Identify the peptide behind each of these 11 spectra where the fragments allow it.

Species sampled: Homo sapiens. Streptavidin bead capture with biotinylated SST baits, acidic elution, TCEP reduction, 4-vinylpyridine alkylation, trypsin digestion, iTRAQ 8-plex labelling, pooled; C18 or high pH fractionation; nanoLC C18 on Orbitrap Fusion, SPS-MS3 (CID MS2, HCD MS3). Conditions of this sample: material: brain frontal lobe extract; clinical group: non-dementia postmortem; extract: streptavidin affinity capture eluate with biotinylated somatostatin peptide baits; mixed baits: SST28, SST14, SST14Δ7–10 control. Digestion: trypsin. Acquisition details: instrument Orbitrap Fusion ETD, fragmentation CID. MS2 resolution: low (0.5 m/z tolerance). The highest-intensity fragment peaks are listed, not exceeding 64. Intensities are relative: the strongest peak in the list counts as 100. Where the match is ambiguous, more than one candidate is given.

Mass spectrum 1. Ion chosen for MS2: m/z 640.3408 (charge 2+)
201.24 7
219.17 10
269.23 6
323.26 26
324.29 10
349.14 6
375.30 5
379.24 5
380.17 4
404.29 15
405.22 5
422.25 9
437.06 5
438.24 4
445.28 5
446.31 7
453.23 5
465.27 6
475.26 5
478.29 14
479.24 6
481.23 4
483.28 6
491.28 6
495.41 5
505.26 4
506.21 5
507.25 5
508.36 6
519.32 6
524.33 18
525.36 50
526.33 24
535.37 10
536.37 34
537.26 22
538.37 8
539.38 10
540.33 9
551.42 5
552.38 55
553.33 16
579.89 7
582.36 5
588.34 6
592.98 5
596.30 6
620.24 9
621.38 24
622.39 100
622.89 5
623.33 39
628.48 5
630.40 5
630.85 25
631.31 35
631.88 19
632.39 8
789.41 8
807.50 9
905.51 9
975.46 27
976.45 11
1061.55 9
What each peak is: no assignments
Top candidate: unassigned

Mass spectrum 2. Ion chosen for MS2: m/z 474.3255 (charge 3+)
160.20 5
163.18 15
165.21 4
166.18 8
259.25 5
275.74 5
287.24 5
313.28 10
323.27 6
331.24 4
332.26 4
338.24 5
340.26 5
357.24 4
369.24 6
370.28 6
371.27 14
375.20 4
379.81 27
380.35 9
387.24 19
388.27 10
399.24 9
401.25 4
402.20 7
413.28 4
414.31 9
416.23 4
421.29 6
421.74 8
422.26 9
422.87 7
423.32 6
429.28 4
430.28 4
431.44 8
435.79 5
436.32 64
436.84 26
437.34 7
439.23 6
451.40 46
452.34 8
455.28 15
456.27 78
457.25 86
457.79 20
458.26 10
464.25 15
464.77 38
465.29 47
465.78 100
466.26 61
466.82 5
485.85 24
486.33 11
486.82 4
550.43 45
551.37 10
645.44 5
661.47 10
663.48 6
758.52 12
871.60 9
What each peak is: y1 +K(itraq8) = 451.40 | y2 +V = 550.43 | y3 +L = 663.48 | b3 +(itraq8)-LVQ = 645.44 | b4 +L = 758.52 | b4^2+ = 379.81 | b5 +L = 871.60 | b5^2+ = 436.32 | b6^2+ +V = 485.85 | y1 isotope = 452.34 | y2 isotope = 551.37
Top candidate: (itraq8)-LVQLLVK(itraq8) (leaning); (itraq8)-NLILLVK(itraq8) (doubtful)
More than one sequence is compatible with the scan.

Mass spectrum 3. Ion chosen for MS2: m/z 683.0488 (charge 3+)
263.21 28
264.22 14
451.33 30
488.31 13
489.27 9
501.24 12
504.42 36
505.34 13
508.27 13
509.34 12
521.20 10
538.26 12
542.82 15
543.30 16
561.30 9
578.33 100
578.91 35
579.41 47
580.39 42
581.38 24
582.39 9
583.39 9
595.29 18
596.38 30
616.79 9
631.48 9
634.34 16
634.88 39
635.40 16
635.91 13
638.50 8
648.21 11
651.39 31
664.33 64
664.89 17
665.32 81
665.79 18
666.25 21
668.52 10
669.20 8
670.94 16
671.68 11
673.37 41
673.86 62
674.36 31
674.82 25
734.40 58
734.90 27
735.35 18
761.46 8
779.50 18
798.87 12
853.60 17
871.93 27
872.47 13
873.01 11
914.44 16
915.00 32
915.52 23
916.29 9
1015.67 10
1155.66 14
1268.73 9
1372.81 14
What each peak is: y1 +K(itraq8) = 451.33 | y3 +AE = 651.39 | y4 +Q = 779.50 | b5 = 914.44 | b7^2+ +VA = 542.82 | b8 +A = 1155.66 | b8^2+ = 578.33 | b9 +I = 1268.73 | b9^2+ = 634.88 | b11^2+ +QA = 734.40 | b12^2+ +E = 798.87 | y3-17 = 634.34 | y4-18 = 761.46
Top candidate: (itraq8)-YSDMIVAAIQAEK(itraq8) (fairly confident)
Mods: an iTRAQ 8-plex tag on the N-terminus and an iTRAQ 8-plex tag on K13 | Matched intensity: 25% | Bond coverage: 7 of 12

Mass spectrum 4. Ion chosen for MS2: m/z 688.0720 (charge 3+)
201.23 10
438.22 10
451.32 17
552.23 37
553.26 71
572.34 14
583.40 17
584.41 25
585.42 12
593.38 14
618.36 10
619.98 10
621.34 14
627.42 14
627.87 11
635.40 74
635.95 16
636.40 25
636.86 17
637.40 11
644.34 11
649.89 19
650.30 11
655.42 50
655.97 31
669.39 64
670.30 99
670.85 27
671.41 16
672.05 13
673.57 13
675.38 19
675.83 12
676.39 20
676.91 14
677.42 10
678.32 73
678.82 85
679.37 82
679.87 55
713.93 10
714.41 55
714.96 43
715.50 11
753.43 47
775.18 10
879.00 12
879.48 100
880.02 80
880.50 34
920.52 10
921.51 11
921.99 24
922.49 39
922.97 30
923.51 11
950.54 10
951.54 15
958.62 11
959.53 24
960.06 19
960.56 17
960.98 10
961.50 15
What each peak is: y1 +K(itraq8) = 451.32 | y3 +PS = 635.40 | y6^2+ +K(itraq8)LE = 655.42 | b4 = 753.43 | b5^2+ +K(itraq8) = 593.38 | b6^2+ +L = 649.89 | b7^2+ +E = 714.41 | y3-17 = 618.36
Top candidate: (itraq8)-GYLDK(itraq8)LEPSK(itraq8) (doubtful)

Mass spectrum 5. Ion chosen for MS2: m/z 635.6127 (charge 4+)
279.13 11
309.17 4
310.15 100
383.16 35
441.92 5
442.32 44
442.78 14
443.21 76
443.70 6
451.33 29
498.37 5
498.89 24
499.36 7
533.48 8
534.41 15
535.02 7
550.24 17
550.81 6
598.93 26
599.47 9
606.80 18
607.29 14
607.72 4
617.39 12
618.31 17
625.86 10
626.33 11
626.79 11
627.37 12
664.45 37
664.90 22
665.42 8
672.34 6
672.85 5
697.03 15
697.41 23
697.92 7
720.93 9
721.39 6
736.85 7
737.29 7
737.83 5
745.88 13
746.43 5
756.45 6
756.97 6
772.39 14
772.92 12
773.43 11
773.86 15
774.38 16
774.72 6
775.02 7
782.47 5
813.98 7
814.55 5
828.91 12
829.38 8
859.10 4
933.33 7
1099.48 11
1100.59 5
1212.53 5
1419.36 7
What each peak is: y1 +K(itraq8) = 451.33 | y2^2+ +K(itraq8) = 442.32 | y4^2+ +AI = 534.41 | y5^2+ +E = 598.93 | y6^2+ +M = 664.45 | y7^2+ +I = 720.93 | y8^2+ +A = 756.45 | y9^2+ +D = 813.98 | b4 = 782.47 | b7 +MDA = 1099.48 | b7^2+ = 550.24 | b8 +I = 1212.53 | b8^2+ = 606.80 | b9^2+ +M = 672.34 | b10^2+ +E = 736.85 | b11^2+ +A = 772.39 | b12^2+ +I = 828.91 | y3^2+ or y8-18^3+ = 498.89 | b7 isotope = 1100.59
Top candidate: (itraq8)-SYLNMDAIMEAIK(itraq8)K(itraq8) (confident)
Mods: an iTRAQ 8-plex tag on the N-terminus, an iTRAQ 8-plex tag on K13 and an iTRAQ 8-plex tag on K14 | Matched intensity: 33% | Bond coverage: 10 of 13

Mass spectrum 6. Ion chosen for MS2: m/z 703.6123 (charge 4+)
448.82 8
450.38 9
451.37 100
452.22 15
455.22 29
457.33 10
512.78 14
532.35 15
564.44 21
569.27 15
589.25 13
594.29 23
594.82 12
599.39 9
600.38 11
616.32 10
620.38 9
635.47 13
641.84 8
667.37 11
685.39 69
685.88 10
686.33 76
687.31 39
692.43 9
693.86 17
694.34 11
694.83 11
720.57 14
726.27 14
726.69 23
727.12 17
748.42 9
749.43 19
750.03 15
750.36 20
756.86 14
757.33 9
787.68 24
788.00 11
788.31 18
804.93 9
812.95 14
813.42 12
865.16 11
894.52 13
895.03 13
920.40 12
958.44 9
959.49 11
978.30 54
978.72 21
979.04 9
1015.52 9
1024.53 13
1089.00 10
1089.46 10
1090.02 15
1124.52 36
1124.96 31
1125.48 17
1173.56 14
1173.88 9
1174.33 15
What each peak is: y1 +K(itraq8) = 451.37 | y2 +L = 564.44 | y3 +A = 635.47 | y10^2+ = 748.42 | y11^2+ +E = 812.95 | y13^2+ +QY = 958.44 | b3 +(itraq8)-SDL = 620.38 | b4 +E = 749.43 | b14^2+ = 1015.52 | b15^2+ +M(ox) = 1089.00 | b16^2+ +A = 1124.52 | y12^2+ or b12^2+ = 894.52 | b6 or y6 = 1024.53 | y1 isotope = 452.22
Top candidate: (itraq8)-SDLEM(ox)QYETLQEELM(ox)ALK(itraq8) (confident)
Mods: an iTRAQ 8-plex tag on the N-terminus, oxidation on M5, oxidation on M15 and an iTRAQ 8-plex tag on K18 | Matched intensity: 25% | Bond coverage: 9 of 17

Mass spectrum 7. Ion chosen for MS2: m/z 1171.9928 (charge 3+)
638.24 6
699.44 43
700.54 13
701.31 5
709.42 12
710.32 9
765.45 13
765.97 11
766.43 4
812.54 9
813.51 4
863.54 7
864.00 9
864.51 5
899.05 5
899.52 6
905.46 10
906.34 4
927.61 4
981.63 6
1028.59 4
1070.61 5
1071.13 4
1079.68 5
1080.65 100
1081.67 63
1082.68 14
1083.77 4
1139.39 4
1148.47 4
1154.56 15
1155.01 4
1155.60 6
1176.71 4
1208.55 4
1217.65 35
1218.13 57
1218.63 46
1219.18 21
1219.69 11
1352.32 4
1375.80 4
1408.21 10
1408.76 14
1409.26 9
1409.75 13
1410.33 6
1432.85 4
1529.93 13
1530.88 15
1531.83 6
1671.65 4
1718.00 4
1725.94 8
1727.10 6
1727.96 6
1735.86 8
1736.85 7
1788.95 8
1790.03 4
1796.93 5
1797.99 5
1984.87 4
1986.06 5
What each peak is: y6 = 699.44 | y7 +I = 812.54 | y8 +D = 927.61 | y9 +T = 1028.59 | y16 = 1725.94 | y16^2+ = 863.54 | y17 +A = 1796.93 | y17^2+ = 899.05 | y24^2+ = 1218.13 | b8 = 981.63 | b9 +V = 1080.65 | b12 +PPT = 1375.80 | b16 = 1718.00 | b17 +A = 1788.95 | b27^2+ = 1408.76 | y14^2+ or b14^2+ = 765.45 | b14 or y14 = 1529.93 | y6 isotope = 700.54 | y7 isotope = 813.51 | b9 isotope = 1081.67 | y16 isotope = 1727.10 | b17 isotope = 1790.03 | y17 isotope = 1797.99
Top candidate: (itraq8)-VAPAPAAVVPPTGPGMAPVPTGVFTDIPISNIR (fairly confident)
Mods: an iTRAQ 8-plex tag on the N-terminus | Matched intensity: 52% | Bond coverage: 9 of 32

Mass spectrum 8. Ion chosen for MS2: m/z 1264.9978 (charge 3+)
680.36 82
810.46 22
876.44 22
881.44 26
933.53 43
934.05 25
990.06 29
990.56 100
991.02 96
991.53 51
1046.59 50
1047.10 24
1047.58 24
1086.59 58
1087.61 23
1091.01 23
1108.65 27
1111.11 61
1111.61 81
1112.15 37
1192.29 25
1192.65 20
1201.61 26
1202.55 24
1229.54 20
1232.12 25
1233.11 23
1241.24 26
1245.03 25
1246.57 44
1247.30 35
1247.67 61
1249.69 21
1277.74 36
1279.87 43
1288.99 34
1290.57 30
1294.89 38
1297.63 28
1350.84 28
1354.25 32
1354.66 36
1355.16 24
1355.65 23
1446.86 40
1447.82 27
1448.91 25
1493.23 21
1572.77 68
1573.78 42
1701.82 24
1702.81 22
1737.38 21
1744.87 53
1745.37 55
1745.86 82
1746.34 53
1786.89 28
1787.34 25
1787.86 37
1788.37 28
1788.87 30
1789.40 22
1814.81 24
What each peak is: y6 = 810.46 | y8 +FE = 1086.59 | y9 +D = 1201.61 | y13 = 1572.77 | y14 +E = 1701.82 | y15 +L = 1814.81 | b4 = 1108.65 | b6 +IE = 1350.84 | b9^2+ +TYH = 876.44 | b10^2+ +N = 933.53 | b11^2+ +L = 990.06 | b12^2+ +L = 1046.59 | b13^2+ +E = 1111.61 | b16^2+ +GGQ = 1232.12 | b18^2+ +ED = 1354.66 | y8 isotope = 1087.61 | y9 isotope = 1202.55 | y13 isotope = 1573.78 | y14 isotope = 1702.81
Top candidate: (itraq8)-LEK(itraq8)EIETYHNLLEGGQEDFESSGAGK(itraq8) (fairly confident)
Mods: an iTRAQ 8-plex tag on the N-terminus, an iTRAQ 8-plex tag on K3 and an iTRAQ 8-plex tag on K26 | Matched intensity: 29% | Bond coverage: 11 of 25

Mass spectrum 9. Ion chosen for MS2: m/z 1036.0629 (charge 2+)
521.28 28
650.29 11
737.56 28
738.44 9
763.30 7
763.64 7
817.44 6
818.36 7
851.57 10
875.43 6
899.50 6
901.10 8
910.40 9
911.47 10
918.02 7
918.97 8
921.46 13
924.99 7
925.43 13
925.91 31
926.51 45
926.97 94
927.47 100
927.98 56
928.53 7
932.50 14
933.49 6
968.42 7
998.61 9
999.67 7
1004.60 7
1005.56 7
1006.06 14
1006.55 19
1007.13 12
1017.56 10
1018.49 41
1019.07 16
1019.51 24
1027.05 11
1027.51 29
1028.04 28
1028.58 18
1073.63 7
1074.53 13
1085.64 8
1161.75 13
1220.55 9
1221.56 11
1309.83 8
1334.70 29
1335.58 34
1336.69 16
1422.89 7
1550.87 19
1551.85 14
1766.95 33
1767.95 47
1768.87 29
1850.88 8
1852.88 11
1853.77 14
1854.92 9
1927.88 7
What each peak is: y4 = 521.28 | y5 +E = 650.29 | y6 +L = 763.30 | y7 +F = 910.40 | y8 +Y = 1073.63 | y9 +F = 1220.55 | y10 +N = 1334.70 | b1 +(itraq8)-K(itraq8) = 737.56 | b2 +N = 851.57 | b3 +F = 998.61 | b4 +Y = 1161.75 | b7 +FLE = 1550.87 | precursor-18^2+ = 1027.05 | b1 isotope = 738.44 | b3 isotope = 999.67 | b7 isotope = 1551.85
Top candidate: (itraq8)-K(itraq8)NFYFLEMNTR (fairly confident)
Mods: an iTRAQ 8-plex tag on the N-terminus and an iTRAQ 8-plex tag on K1 | Matched intensity: 19% | Bond coverage: 7 of 10

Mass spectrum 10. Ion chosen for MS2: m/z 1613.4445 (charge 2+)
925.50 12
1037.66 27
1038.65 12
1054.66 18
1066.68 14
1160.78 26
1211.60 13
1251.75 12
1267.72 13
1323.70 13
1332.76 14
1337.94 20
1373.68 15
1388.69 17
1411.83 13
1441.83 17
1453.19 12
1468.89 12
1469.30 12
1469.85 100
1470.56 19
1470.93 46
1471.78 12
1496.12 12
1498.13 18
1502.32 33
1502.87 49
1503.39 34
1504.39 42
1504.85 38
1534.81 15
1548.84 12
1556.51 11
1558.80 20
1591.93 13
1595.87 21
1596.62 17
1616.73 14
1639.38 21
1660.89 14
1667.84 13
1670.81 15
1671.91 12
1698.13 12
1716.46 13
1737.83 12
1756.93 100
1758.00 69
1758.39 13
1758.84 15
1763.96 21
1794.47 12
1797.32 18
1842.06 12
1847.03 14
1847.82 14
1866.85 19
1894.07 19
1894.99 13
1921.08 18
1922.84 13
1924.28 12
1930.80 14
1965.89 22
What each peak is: y7 = 1160.78 | y9 +GD = 1332.76 | y11 +PE = 1558.80 | y13 +PT = 1756.93 | y19^2+ = 1411.83 | b6 = 1037.66 | b7 +K(itraq8) = 1469.85 | b9 +PT = 1667.84 | b11 +PE = 1894.07 | b8-18 = 1548.84 | a7 = 1441.83 | b6 isotope = 1038.65 | y13 isotope = 1758.00 | b11 isotope = 1894.99
Top candidate: (itraq8)-VYVEELK(itraq8)PTPEGDLEILLQK(itraq8) (fairly confident)
Mods: an iTRAQ 8-plex tag on the N-terminus, an iTRAQ 8-plex tag on K7 and an iTRAQ 8-plex tag on K20 | Matched intensity: 34% | Bond coverage: 6 of 19

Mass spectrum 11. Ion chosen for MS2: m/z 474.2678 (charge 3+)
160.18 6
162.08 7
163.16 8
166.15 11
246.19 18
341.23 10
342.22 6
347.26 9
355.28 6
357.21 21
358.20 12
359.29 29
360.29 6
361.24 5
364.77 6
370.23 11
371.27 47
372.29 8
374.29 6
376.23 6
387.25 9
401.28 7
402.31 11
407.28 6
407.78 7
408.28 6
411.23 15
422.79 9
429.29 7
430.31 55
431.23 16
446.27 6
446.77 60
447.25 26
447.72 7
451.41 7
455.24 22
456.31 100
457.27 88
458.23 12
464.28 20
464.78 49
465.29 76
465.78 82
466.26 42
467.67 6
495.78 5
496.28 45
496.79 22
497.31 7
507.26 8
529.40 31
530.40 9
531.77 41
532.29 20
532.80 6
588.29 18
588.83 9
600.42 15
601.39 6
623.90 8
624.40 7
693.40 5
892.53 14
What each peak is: y2 +AR = 246.19 | y3 +L = 359.29 | y4 +A = 430.31 | y5 +V = 529.40 | y6 +A = 600.42 | y7^2+ +Q = 364.77 | y8^2+ +E = 429.29 | b1 +(itraq8)-A = 376.23 | b2 +M = 507.26 | b4 +GE = 693.40 | b4^2+ = 347.26 | b5^2+ +Q = 411.23 | b6 +A = 892.53 | b6^2+ = 446.77 | b7^2+ +V = 496.28 | b8^2+ +A = 531.77 | b9^2+ +L = 588.29 | b10^2+ +A = 623.90 | y3-18 = 341.23 | b5-18^2+ = 402.31 | y3 isotope = 360.29 | y4 isotope = 431.23 | y5 isotope = 530.40 | y6 isotope = 601.39
Top candidate: (itraq8)-AMGEQAVALAR (fairly confident)
Mods: an iTRAQ 8-plex tag on the N-terminus | Matched intensity: 35% | Bond coverage: 10 of 10